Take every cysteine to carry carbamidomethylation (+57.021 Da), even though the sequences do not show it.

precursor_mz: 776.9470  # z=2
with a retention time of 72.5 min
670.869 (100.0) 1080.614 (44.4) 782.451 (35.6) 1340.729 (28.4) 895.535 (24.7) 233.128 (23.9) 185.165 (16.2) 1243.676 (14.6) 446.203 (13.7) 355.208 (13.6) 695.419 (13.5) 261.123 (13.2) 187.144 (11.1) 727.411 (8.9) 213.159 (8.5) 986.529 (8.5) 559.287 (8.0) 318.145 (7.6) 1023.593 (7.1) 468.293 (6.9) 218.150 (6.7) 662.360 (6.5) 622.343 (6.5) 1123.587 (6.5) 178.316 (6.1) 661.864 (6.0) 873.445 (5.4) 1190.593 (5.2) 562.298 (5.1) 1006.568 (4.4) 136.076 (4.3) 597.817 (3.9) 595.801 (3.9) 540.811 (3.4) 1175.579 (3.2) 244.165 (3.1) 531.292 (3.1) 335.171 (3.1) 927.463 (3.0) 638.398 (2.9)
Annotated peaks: 218.150 [y2 +AK], 355.208 [y3 +H], 468.293 [y4 +I], 638.398 [y6 +GI], 695.419 [y7 +G], 782.451 [y8 +S], 895.535 [y9 +L], 1023.593 [y10 +Q], 1080.614 [y11 +G], 540.811 [y11²⁺], 1243.676 [y12 +Y], 622.343 [y12²⁺], 1340.729 [y13 +P], 670.869 [y13²⁺], 727.411 [y14²⁺ +L], 213.159 [b2 +VL], 1006.568 [y10-NH3], 661.864 [y13-H2O²⁺], 662.360 [y13-NH3²⁺], 185.165 [a2], 233.128 [internal PY-CO], 261.123 [internal PY], 318.145 [internal PYG], 446.203 [internal PYGQ], 559.287 [internal PYGQL], 136.076 [imm(Y)]
Peptide call: VLPYGQLSGGIIHAK, probability 99%
Mods: none
Calculated mass: 1551.8773 Da
Precursor mass error: +1.4 ppm
Bonds covered: 12 of 14
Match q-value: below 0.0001
Measured neutral mass: 1551.879 Da
Order not fixed by the main ion series: G10-I11, A14-K15

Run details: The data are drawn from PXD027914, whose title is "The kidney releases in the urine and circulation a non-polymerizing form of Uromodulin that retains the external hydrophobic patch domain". Experimental condition: organism: Homo sapiens; method: Orbitrap Fusion Lumos, trypsin digest, EThcD. Proteins were digested with trypsin. Peptide fragmentation: HCD.